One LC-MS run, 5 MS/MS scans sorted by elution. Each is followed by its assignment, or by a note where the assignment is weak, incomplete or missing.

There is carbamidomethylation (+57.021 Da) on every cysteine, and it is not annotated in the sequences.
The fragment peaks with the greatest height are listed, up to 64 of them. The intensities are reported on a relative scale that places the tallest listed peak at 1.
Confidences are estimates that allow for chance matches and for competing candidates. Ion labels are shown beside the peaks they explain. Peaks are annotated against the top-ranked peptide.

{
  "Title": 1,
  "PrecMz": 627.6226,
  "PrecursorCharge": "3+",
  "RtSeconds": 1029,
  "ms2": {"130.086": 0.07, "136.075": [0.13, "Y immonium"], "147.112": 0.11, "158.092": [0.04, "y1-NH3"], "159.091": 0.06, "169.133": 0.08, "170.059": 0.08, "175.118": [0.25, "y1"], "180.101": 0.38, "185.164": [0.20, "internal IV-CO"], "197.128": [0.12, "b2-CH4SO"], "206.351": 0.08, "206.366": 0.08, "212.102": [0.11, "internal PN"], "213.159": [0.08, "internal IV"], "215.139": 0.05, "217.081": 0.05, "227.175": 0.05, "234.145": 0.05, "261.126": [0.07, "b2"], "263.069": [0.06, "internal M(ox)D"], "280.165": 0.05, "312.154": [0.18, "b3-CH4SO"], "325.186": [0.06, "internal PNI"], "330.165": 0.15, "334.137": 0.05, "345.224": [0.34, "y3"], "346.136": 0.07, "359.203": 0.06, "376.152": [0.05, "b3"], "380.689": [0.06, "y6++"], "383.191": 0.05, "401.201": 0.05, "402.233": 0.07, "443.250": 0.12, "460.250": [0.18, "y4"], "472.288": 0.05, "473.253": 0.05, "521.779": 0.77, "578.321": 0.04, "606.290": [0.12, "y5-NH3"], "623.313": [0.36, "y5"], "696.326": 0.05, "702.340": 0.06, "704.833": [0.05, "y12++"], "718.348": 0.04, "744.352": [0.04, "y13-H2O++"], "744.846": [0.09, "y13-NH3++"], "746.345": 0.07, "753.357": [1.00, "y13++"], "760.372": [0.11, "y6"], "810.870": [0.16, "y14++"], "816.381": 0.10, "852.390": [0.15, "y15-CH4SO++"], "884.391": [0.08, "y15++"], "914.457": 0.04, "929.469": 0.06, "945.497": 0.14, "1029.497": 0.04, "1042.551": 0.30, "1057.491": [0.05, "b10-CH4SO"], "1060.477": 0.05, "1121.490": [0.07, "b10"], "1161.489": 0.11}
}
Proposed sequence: IM(ox)DPNIVGNEHYDVAR and a sodium ion in place of a proton (+21.982 Da), position not fixed by the fragments (fairly confident)

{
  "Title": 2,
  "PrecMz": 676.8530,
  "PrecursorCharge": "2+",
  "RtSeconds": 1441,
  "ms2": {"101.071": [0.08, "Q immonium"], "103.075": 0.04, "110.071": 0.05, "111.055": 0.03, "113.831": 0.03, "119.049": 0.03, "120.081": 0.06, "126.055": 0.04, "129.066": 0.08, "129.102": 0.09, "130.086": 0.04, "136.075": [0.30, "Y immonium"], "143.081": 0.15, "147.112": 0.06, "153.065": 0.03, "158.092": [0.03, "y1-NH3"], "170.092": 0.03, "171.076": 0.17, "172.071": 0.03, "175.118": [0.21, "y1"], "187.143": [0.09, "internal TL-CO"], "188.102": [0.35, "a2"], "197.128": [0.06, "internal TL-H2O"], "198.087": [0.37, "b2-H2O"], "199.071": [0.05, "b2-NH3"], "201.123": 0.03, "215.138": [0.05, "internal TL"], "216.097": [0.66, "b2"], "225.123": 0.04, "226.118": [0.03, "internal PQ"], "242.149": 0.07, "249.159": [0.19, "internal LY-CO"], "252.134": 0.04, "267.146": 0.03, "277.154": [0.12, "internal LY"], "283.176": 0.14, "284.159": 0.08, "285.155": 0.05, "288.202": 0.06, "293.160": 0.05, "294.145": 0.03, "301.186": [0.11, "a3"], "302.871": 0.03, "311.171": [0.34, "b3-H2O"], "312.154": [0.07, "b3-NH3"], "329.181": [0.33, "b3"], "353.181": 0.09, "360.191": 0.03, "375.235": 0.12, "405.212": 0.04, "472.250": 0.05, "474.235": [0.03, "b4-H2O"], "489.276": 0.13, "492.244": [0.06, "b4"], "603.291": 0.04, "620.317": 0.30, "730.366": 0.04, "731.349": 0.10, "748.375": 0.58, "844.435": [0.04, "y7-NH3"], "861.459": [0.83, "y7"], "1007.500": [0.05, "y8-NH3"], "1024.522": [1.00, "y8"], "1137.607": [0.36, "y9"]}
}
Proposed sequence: NTLYPQM(ox)SKVR (doubtful)

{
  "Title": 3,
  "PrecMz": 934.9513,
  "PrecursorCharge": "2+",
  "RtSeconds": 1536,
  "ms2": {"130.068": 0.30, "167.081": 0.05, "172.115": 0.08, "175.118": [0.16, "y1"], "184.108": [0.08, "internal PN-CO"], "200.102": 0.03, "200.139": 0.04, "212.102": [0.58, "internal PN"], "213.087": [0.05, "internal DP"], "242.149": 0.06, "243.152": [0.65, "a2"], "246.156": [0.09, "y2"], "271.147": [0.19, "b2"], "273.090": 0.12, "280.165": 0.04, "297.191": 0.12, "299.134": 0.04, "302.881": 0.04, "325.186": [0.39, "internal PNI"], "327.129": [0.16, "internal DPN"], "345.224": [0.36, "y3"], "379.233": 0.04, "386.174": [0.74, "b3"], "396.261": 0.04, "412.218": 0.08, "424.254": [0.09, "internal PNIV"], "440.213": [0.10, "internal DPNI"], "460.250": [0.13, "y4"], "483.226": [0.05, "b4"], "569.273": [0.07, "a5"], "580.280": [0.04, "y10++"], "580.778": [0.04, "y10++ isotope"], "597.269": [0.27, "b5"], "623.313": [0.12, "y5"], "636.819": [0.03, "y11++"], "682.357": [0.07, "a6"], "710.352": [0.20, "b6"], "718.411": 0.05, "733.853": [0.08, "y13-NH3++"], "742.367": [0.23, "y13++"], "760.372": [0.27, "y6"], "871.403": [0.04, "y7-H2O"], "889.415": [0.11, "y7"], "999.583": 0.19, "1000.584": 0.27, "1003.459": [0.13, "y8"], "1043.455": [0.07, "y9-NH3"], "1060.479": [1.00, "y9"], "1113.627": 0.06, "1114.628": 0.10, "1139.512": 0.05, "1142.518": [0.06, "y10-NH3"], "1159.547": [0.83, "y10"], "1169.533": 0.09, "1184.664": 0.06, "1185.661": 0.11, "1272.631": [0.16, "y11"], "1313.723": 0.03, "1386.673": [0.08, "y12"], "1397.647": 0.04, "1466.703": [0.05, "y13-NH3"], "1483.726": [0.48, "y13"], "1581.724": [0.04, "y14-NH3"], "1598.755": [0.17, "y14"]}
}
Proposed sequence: (+26)-IMDPNIVGNEHYDVAR (fairly confident)
Calculated mass: 1867.8887 Da; Intensity explained: 80%; Cleavages seen: 14 of 15; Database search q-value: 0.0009

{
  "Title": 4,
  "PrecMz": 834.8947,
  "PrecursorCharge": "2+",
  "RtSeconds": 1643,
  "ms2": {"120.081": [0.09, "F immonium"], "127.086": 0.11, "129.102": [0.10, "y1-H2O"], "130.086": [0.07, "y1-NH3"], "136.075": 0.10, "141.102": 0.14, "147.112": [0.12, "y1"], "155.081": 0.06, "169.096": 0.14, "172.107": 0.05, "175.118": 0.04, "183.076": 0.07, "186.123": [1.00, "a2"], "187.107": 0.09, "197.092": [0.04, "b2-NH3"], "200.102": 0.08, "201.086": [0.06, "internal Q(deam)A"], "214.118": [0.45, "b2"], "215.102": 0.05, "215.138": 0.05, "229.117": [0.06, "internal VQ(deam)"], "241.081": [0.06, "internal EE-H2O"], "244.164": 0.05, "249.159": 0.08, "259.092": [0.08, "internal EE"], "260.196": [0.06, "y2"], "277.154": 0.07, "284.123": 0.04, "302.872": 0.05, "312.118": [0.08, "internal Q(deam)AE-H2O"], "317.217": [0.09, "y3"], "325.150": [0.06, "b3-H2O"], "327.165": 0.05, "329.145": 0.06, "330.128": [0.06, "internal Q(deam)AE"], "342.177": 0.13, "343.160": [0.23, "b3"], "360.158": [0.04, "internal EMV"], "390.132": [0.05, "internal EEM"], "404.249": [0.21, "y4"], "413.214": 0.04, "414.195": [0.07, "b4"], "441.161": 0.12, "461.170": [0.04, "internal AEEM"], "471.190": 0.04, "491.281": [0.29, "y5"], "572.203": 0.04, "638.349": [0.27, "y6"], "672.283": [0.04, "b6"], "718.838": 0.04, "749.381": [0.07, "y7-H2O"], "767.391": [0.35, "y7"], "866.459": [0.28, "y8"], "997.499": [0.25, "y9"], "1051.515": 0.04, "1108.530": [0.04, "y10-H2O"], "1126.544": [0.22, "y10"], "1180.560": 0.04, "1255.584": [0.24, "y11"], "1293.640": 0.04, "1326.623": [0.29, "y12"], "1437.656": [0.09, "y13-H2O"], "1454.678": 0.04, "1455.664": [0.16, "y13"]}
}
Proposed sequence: NVQ(deam)AEEMVEFSSGLK (fairly confident)
Calculated mass: 1667.7713 Da; Intensity explained: 74%; Cleavages seen: 13 of 14; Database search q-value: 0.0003

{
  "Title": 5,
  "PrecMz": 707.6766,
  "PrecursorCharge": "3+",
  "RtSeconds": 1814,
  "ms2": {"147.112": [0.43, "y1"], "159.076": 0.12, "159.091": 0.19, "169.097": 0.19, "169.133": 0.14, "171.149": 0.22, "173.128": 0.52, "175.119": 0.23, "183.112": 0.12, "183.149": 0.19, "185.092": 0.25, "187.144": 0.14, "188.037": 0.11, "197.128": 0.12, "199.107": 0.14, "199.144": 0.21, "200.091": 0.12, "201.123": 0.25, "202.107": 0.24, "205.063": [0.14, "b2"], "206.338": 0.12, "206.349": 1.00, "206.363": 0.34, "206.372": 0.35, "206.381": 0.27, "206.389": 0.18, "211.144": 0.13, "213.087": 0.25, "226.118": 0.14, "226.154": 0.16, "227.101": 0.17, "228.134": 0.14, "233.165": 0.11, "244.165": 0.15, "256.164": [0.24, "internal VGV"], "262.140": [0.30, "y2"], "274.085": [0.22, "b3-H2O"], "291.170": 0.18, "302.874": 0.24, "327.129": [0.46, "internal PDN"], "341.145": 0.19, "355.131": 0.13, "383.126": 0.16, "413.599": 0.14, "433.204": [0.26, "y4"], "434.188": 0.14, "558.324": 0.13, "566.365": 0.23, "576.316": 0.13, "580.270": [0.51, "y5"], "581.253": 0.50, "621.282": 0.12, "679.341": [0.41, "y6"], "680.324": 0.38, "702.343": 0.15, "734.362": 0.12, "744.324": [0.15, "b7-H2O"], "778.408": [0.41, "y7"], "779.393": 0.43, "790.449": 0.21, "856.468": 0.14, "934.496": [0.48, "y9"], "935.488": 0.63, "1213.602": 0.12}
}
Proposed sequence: GM(ox)SLN(deam)LEPDNVGVVVFGNDK (tentative); else GM(ox)SLNLEPDN(deam)VGVVVFGNDK (doubtful); else GM(ox)SLNLEPDNVGVVVFGN(deam)DK (doubtful)
Same sequence; the site is what is uncertain.

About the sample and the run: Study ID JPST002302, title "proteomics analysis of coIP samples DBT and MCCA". The sample under study is from Mus musculus. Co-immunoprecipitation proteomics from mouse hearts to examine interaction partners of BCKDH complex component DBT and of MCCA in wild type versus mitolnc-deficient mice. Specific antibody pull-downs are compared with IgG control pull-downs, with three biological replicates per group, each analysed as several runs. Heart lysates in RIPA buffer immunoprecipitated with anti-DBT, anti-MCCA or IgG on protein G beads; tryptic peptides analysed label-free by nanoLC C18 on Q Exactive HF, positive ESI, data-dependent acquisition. Proteolysis: trypsin. Fragmentation method: HCD.